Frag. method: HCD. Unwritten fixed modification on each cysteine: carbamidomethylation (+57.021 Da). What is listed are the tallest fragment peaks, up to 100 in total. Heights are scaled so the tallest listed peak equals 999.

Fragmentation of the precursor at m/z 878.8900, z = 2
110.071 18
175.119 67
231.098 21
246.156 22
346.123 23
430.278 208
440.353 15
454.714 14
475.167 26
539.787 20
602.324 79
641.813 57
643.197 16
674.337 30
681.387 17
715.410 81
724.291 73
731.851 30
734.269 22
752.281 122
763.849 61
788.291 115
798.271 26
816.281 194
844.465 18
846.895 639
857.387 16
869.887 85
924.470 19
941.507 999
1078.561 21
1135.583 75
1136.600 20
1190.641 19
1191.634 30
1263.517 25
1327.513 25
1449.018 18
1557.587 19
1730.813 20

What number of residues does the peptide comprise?
Peptide length = 16 residues.

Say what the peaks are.
y1 = 175.119, y2 = 246.156, y4 = 430.278, y6 = 602.324, y7 = 715.410, y9 = 941.507, y10 = 1078.561, y10^2 = 539.787, y11 = 1135.583, y12^2 = 641.813, y14^2 = 763.849, b2 = 231.098, b3 = 346.123, b4 = 475.167, b7 = 816.281, b12 = 1327.513, y9-NH3 = 924.470, y14-CH4SO^2 = 731.851, b7-CH4SO = 752.281, b7-H2O = 798.271, b12-CH4SO = 1263.517, a7 = 788.291, p-CH4SO^2 = 846.895, p-H2O^2 = 869.887, imm H = 110.071

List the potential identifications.
TEDEM(+15.99)GHPEIGDAIAR (confidence 0.90)

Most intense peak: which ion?
Peak at m/z 941.507, assigned y9: the last 9 residues (PEIGDAIAR), charge 1+.

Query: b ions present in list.
b2, b3, b4, b7 and b12.

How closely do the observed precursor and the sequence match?
Error -4.5 ppm vs. calculated m/z 878.8940.

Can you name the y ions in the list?
y1, y2, y4, y6, y7, y9, y10, y11, y12 and y14.